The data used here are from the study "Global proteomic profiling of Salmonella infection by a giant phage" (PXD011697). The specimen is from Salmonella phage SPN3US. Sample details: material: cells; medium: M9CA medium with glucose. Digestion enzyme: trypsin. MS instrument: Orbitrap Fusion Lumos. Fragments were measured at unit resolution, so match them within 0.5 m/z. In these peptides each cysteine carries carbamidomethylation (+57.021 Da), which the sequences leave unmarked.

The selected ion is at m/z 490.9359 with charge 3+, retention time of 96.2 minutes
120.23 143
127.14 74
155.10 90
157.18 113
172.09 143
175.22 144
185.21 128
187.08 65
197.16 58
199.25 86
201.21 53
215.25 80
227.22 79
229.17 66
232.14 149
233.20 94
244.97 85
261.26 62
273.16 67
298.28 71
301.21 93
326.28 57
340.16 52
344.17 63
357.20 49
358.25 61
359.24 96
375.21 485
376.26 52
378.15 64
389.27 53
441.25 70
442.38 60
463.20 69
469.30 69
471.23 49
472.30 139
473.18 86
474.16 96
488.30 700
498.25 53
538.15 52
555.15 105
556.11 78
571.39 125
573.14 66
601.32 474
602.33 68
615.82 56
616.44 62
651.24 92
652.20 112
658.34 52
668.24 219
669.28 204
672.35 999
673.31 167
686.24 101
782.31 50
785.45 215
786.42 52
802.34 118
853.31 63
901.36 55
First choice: GNTGENLLALLE[Methyl]GR [highly likely]
Modifications: methylation on E12
Error: +1.4 ppm
Bonds covered: 11 of 13
Observed mass: 1469.786 Da
Peaks accounted for:
120.23 143 n/a
127.14 74 n/a
155.10 90 b(2)-NH3
157.18 113 y(1)-H2O
172.09 143 b(2)
175.22 144 y(1)
185.21 128 n/a
187.08 65 n/a
197.16 58 n/a
199.25 86 n/a
201.21 53 n/a
215.25 80 n/a
227.22 79 n/a
229.17 66 n/a
232.14 149 y(2)
233.20 94 n/a
244.97 85 n/a
261.26 62 n/a
273.16 67 b(3)
298.28 71 n/a
301.21 93 y(5)(2+)
326.28 57 n/a
340.16 52 n/a
344.17 63 n/a
357.20 49 y(3)-H2O
358.25 61 y(3)-NH3
359.24 96 n/a
375.21 485 y(3)
376.26 52 y(3) isotope
378.15 64 n/a
389.27 53 n/a
441.25 70 n/a
442.38 60 n/a
463.20 69 n/a
469.30 69 n/a
471.23 49 y(4)-NH3
472.30 139 n/a
473.18 86 n/a
474.16 96 n/a
488.30 700 y(4)
498.25 53 n/a
538.15 52 n/a
555.15 105 b(6)-H2O
556.11 78 n/a
571.39 125 y(10)(2+)
573.14 66 b(6)
601.32 474 y(5)
602.33 68 y(5) isotope
615.82 56 n/a
616.44 62 n/a
651.24 92 n/a
652.20 112 n/a
658.34 52 n/a
668.24 219 n/a
669.28 204 n/a
672.35 999 y(6)
673.31 167 y(6) isotope
686.24 101 b(7)
782.31 50 n/a
785.45 215 y(7)
786.42 52 y(7) isotope
802.34 118 n/a
853.31 63 n/a
901.36 55 n/a